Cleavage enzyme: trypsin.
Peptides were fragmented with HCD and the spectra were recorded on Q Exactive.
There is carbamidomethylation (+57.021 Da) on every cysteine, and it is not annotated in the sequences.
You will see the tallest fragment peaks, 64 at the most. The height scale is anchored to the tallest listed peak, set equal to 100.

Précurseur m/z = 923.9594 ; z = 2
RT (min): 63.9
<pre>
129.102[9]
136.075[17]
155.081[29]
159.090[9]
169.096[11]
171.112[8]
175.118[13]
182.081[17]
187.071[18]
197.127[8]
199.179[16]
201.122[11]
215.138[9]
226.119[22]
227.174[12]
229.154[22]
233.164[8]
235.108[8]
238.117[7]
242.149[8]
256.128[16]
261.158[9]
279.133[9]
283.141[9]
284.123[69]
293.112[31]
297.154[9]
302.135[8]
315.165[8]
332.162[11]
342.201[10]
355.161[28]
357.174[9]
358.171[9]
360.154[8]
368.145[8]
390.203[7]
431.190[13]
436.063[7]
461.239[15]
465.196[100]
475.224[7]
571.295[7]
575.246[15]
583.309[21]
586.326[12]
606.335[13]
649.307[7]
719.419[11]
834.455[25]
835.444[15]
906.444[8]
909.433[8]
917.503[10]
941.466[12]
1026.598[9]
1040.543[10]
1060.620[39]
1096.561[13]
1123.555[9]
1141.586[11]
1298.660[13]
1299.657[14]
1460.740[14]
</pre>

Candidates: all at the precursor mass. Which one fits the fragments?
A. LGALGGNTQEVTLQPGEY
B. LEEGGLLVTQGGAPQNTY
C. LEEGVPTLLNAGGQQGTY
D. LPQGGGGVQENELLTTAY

The answer is LGALGGNTQEVTLQPGEY, option A. The number of matched b and y ions is 10 for A, 2 for B, 1 for C and 1 for D.

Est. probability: 99%
Peak identities: 465.196 y(4) | 284.123 int(PGE) | 293.112 y(2)-18 | 583.309 b(7) | 182.081 y(1) | 136.075 imm. Y | 575.246 y(5)-18 | 941.466 b(10) | 1141.586 b(12) | 1040.543 b(11) | 283.141 int(QPG) | 357.174 int(QEV) | 1123.555 b(12)-18 | 368.145 y(3) | 242.149 b(3) | 906.444 y(8) | 171.112 b(2)